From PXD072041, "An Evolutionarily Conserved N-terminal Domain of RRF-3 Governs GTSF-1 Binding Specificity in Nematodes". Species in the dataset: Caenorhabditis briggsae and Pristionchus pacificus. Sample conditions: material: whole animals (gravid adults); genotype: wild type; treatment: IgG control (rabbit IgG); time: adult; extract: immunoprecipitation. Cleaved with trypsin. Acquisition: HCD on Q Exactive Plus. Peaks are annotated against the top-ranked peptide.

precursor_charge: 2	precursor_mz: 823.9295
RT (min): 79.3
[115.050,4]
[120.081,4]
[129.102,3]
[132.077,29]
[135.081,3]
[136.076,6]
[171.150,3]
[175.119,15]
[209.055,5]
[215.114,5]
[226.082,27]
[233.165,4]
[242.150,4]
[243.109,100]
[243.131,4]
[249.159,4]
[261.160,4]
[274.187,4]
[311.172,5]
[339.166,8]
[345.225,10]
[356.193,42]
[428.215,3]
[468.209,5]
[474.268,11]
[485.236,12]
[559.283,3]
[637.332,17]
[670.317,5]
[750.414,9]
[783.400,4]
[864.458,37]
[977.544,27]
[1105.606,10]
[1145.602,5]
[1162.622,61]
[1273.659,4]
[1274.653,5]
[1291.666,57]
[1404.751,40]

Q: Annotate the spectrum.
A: 136.08 immonium Y, 175.12 y1, 215.11 a2, 226.08 b2-NH3, 242.15 int. QL, 243.11 b2, 274.19 y2, 339.17 b3-NH3, 345.23 y3, 356.19 b3, 428.22 int. QLEG, 468.21 b4-NH3, 474.27 y4, 485.24 b4, 637.33 y5, 670.32 b6, 750.41 y6, 783.40 b7, 864.46 y7, 977.54 y8, 1105.61 y9, 1145.60 y10-NH3, 1162.62 y10, 1273.66 y11-H2O, 1274.65 y11-H2O isotope, 1291.67 y11, 1404.75 y12

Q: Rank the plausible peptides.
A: NQLEGQINLYEAVR
Reliability: confident
Lower-ranked matches: -

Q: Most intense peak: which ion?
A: The ion at m/z 243.109 is b2, corresponding to the first 2 residues (NQ), charge 1+.

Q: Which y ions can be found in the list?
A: y1, y2, y3, y4, y5, y6, y7, y8, y9, y10, y11 and y12.

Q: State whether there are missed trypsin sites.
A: No missed sites.